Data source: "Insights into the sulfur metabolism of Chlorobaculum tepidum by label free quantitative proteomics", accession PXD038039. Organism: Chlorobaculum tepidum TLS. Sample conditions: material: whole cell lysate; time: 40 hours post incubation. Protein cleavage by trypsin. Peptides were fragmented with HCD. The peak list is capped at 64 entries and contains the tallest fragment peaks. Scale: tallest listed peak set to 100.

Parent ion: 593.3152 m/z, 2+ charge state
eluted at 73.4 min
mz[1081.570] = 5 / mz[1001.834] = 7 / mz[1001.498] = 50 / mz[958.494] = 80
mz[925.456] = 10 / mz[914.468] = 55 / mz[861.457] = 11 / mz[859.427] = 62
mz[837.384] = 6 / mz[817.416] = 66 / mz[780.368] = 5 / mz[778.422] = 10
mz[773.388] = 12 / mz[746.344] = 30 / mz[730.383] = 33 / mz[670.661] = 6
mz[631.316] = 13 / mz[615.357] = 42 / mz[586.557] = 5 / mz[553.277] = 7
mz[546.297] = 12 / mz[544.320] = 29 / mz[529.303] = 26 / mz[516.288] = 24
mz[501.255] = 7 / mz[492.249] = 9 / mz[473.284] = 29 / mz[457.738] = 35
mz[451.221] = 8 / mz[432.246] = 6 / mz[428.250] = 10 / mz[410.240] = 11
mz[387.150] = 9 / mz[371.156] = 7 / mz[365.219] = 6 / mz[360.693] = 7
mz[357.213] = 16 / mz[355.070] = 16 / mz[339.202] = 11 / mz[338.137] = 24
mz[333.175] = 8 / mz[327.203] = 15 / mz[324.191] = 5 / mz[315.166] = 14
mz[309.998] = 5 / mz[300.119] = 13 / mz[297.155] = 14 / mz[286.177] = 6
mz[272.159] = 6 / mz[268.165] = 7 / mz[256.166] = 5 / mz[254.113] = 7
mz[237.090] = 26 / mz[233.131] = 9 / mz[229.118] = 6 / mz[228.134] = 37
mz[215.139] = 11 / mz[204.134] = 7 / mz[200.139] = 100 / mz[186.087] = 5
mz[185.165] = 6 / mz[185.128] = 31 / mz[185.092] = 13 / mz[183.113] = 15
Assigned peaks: 817.416 [y9]; 914.468 [y10]; 1001.498 [y11]; 615.357 [y7]; 457.738 [y10^2]; 730.383 [y8]; 185.128 [b2]; 473.284 [y5]; 544.320 [y6]; 300.119 [internal PSD]; 492.249 [y11-H2O^2]; 387.150 [internal SPSD]; 371.156 [internal PSDA]; 501.255 [y11^2]; 272.159 [b3]; 186.087 [internal AGG]
Candidate peptides:
  AISPSDAAGGLAR [almost certain]
PTMs: none
Calculated monoisotopic mass: 1184.6149 Da
Matched intensity: 36%
Cleavages seen: 7 of 12
Precursor neutral mass: 1184.616 Da
Order not fixed by the main ion series: A1-I2, G9-R13
Probable co-eluting peptide: NIVIDDNQVR, charge 2, m/z 593.31; its peaks: 228.134 [b2]; 327.203 [b3]; 516.288 [y4]; 631.316 [y5]; 746.344 [y6]; 859.427 [y7]; 958.494 [y8]